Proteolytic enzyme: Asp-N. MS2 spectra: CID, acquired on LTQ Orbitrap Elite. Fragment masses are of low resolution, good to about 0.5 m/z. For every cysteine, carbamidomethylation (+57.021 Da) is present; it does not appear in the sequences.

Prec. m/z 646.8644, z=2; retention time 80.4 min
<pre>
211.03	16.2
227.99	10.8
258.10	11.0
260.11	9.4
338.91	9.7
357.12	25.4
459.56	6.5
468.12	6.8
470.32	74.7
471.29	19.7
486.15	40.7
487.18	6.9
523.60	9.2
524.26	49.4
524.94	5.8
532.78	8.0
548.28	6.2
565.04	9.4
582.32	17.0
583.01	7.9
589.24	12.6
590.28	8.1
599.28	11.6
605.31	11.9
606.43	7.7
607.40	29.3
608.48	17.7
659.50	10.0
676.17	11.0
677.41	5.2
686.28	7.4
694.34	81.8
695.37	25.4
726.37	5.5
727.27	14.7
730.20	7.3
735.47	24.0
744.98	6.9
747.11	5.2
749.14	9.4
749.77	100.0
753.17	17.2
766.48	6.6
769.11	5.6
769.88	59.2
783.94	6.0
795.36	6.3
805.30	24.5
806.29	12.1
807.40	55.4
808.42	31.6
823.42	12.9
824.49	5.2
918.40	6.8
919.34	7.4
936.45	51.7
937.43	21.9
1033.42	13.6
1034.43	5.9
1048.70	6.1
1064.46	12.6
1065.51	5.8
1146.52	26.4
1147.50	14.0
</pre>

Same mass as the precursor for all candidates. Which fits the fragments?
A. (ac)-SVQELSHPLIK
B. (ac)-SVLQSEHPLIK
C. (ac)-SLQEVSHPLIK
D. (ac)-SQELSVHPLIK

Choose A, (ac)-SVQELSHPLIK.

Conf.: secure
Annotation:
* 260.11 = y2
* 470.32 = y4
* 607.40 = y5
* 694.34 = y6
* 807.40 = y7
* 936.45 = y8
* 1064.46 = y9
* 532.78 = y9 2+
* 357.12 = b3
* 486.15 = b4
* 599.28 = b5
* 686.28 = b6
* 823.42 = b7
* 1033.42 = b9
* 1146.52 = b10
* 918.40 = y8-H2O
* 211.03 = b2-H2O
* 468.12 = b4-H2O
* 805.30 = b7-H2O
* 795.36 = a7
* 582.32 = y10 2+ or b5-NH3
* 471.29 = y4 13C
* 487.18 = b4 13C
* 695.37 = y6 13C
* 808.42 = y7 13C
* 824.49 = b7 13C
* 937.43 = y8 13C
* 1034.43 = b9 13C
* 1065.51 = y9 13C
* 1147.50 = b10 13C